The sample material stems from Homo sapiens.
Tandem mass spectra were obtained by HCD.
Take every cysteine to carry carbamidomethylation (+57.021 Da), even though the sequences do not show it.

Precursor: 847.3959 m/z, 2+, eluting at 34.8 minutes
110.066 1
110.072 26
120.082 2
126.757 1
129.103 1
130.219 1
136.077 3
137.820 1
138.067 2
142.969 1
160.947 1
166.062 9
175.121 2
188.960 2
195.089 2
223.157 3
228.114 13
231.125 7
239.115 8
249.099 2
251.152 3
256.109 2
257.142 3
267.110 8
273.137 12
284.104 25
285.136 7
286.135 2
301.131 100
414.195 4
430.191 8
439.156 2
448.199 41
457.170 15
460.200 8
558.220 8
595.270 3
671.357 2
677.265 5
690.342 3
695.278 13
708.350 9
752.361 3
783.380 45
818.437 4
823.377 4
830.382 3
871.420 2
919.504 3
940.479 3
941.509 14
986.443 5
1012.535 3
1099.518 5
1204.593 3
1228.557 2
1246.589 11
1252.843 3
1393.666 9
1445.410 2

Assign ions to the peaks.
457.170 [y4+] | 558.220 [y5+ +T] | 695.278 [y6+ +H] | 823.377 [y7+ +K] | 986.443 [y8+ +Y] | 1099.518 [y9+ +L] | 1246.589 [y10+ +F] | 1393.666 [y11+ +F] | 301.131 [b2+ +YH] | 448.199 [b3+ +F] | 595.270 [b4+ +F] | 708.350 [b5+ +L] | 871.420 [b6+ +Y] | 752.361 [b11++] | 439.156 [y4-H2O+] | 677.265 [y6-H2O+] | 430.191 [b3-H2O+] | 690.342 [b5-H2O+] | 273.137 [a2+] | 239.115 [int(HT)] | 249.099 [int(HE-H2O)] | 257.142 [int(HF-CO)] | 267.110 [int(HE)] | 285.136 [int(HF)] | 110.072 [immonium H] | 120.082 [immonium F] | 136.077 [immonium Y]

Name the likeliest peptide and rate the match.
YHFFLYKHTHEGD 99%

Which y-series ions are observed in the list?
y4, y5, y6, y7, y8, y9, y10 and y11.

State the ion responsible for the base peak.
What appears at m/z 301.131 is b2+, namely the first 2 residues (YH), charge 1+.

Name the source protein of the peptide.
Twinfilin-2 (TWF2, Q6IBS0), residues 236 to 248.

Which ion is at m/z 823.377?
The peak at m/z 823.377 comes from y7+, that is, the last 7 residues (KHTHEGD), charge 1+.